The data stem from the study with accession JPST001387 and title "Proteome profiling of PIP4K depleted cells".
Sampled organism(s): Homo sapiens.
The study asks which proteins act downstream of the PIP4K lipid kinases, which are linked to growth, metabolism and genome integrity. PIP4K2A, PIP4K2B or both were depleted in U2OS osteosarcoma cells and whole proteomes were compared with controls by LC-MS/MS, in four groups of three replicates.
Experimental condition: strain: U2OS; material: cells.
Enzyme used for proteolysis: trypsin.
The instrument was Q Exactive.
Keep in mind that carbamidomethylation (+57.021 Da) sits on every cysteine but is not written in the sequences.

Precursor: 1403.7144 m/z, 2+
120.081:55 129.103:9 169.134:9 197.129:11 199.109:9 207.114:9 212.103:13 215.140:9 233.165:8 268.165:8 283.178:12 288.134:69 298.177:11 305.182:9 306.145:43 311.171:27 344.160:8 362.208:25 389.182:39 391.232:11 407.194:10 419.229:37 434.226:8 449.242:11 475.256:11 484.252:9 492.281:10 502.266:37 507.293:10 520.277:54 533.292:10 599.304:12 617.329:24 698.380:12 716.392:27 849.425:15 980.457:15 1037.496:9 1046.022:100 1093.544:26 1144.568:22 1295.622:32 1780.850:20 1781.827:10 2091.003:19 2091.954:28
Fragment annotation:
y21²⁺	1046.022
b3-H2O	288.134
immonium F	120.081
b5	520.277
b3	306.145
b5-H2O	502.266
b4	419.229
y12	1295.622
int. VPGG	311.171
b7	716.392
y10	1093.544
int. FIT	362.208
b6	617.329
y17	1780.850
y21	2091.003
y9	980.457
y8	849.425
int. PGG	212.103
b7-H2O	698.380
a4	391.232
int. TPV	298.177
int. SFIT	449.242
int. PV	197.129
a5	492.281
int. PVPGGV	507.293
y5	533.292
y1-H2O	129.103
int. PV-CO	169.134
y21-NH3²⁺	1037.496
int. IT	215.140
y3	305.182
int. TP	199.109
y4	434.226
Hits:
- ASFITPVPGGVGPMTVAMLMQSTVESAK (90%)
Modified residues: none
Formula: C123H204N30O38S3
Calculated monoisotopic mass: 2805.4115 Da
Share of listed intensity explained: 81%
Bonds covered: 13 of 27
Protein: C-1-tetrahydrofolate synthase, cytoplasmic (MTHFD1, P11586)
Location: 265-292
Organism: Homo sapiens
Precursor neutral mass: 2805.414 Da